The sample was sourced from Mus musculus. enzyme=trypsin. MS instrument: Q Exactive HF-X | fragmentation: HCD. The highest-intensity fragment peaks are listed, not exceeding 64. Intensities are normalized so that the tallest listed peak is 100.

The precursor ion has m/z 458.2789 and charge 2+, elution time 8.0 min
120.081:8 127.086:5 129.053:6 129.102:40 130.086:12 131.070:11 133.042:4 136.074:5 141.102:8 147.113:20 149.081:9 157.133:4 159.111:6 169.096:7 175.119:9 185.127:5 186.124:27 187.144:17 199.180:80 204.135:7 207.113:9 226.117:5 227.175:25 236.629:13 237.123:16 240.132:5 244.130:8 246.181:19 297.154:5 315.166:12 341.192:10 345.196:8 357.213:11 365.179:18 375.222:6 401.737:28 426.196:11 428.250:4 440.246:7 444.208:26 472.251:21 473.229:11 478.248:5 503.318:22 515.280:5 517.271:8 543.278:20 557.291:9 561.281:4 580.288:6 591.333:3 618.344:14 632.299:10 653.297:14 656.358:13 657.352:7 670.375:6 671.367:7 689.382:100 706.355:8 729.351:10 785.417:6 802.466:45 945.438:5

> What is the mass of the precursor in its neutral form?
Result 914.543 Da; calc: (m/z − 1.00728) × 2.

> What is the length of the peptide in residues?
8 residues.

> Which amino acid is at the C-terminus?
Lysine (K)

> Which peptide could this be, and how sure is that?
  ILADKEVK | very high, 99%

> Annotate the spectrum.
689.382 is y6+ | 199.180 is a2+ | 802.466 is y7+ | 129.102 is y1-H2O+ | 401.737 is y7++ | 444.208 is int. ADKE | 227.175 is b2+ | 503.318 is y4+ | 147.113 is y1+ | 246.181 is y2+ | 618.344 is y5+ | 130.086 is y1-NH3+ | 315.166 is int. ADK | 357.213 is y3-H2O+ | 345.196 is y6++ | 244.130 is int. DK | 671.367 is y6-H2O+ | 375.222 is y3+ | 670.375 is b6+ | 185.127 is int. LA | 428.250 is int. LADK | 157.133 is int. LA-CO

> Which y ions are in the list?
y1, y2, y3, y4, y5, y6 and y7.